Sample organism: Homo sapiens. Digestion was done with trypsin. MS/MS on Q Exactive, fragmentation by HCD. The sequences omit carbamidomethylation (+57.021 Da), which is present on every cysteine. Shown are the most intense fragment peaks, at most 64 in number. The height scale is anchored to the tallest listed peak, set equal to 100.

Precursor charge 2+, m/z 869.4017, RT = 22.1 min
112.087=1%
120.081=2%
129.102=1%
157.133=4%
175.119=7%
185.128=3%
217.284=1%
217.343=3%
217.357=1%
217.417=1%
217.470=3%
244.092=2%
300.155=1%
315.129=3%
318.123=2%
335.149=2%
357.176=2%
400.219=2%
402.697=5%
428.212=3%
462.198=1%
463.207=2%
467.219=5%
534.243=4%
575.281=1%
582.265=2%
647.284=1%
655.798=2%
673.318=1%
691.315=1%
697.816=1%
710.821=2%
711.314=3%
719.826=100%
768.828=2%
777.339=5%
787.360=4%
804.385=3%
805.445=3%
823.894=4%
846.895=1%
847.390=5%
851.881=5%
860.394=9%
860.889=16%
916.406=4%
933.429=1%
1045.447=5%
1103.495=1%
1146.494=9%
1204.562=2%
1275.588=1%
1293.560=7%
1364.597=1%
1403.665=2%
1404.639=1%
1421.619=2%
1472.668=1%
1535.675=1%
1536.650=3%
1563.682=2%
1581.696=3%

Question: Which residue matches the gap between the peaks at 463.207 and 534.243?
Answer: A residue mass of 71.037, that of alanine (A), matches the observed gap of 71.036.

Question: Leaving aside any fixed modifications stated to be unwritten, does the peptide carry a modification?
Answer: Negative.

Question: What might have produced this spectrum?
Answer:
- ALDGAFTEENRAQCR (confidence 99%)

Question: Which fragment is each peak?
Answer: 719.826 = y12++ | 860.889 = prec-NH3++ | 1146.494 = y9-NH3+ | 860.394 = prec-H2O++ | 1293.560 = y10-NH3+ | 175.119 = y1+ | 777.339 = y13++ | 1045.447 = y8-NH3+ | 467.219 = y7++ | 534.243 = y4+ | 157.133 = a2+ | 916.406 = b9-H2O+ | 787.360 = b8-H2O+ | 804.385 = y6+ | 711.314 = y12-NH3++ | 1536.650 = y13-NH3+ | 185.128 = b2+ | 428.212 = b5+ | 1563.682 = b14+ | 244.092 = internal EN | 357.176 = b4+ | 463.207 = y3+ | 400.219 = a5+ | 768.828 = y13-NH3++ | 335.149 = y2+ | 120.081 = imm F | 655.798 = y10++ | 1421.619 = y12-NH3+ | 582.265 = y9++ | 710.821 = y12-H2O++ | 1204.562 = b11+ | 318.123 = y2-NH3+ | 112.087 = imm R-NH3 | 691.315 = y11++ | 1364.597 = y11-NH3+ | 300.155 = b3+ | 1275.588 = b12+ | 933.429 = y7+ | 1535.675 = y13-H2O+ | 673.318 = y5-NH3+ | 575.281 = b6+ | 647.284 = y10-NH3++

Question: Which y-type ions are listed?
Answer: y1, y2, y3, y4, y6, y7, y9, y10, y11, y12 and y13.

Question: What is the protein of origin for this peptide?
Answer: Talin-1 (TLN1, Q9Y490), residues 1545 to 1559.

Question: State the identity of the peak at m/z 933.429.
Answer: You are looking at y7+ at m/z 933.429, which corresponds to the last 7 residues (ENRAQCR), charge 1+.

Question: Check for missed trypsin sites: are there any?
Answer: 1 missed: after R11.